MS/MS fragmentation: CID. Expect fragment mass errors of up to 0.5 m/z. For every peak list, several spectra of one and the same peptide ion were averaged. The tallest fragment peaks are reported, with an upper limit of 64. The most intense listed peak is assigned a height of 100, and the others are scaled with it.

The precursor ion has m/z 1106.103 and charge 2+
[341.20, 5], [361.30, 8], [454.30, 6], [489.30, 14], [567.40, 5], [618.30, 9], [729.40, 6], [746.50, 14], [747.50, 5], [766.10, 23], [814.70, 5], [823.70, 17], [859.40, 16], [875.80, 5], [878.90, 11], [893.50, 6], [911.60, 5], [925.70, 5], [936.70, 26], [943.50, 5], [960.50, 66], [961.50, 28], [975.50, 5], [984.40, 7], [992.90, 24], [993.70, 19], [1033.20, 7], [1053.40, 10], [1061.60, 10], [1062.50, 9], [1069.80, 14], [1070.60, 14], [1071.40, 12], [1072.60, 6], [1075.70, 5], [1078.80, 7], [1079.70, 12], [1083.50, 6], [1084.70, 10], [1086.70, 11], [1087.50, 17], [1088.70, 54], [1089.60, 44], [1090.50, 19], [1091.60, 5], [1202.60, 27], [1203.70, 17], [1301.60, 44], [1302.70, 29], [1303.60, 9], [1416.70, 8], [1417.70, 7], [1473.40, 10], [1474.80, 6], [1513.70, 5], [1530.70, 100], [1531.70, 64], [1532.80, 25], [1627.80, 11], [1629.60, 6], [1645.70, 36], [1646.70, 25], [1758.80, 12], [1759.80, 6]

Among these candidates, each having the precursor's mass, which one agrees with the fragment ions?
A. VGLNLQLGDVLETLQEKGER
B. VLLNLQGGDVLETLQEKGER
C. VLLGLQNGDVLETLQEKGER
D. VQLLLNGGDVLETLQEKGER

Answer: D

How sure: 99%
Fragment assignments: 1530.70 -> y14, 960.50 -> y8, 1531.70 -> y14 isotope, 1301.60 -> y11, 1302.70 -> y11 isotope, 961.50 -> y8 isotope, 1202.60 -> y10, 766.10 -> y14 2+, 1203.70 -> y10 isotope, 859.40 -> y7, 746.50 -> y6, 489.30 -> y4, 1627.80 -> y15-NH3, 618.30 -> y5, 361.30 -> y3, 1416.70 -> y12, 1417.70 -> y12 isotope, 893.50 -> b9-NH3, 729.40 -> y6-NH3, 454.30 -> b4, 1513.70 -> y14-NH3, 341.20 -> b3, 943.50 -> y8-NH3, 747.50 -> y6 isotope, 567.40 -> b5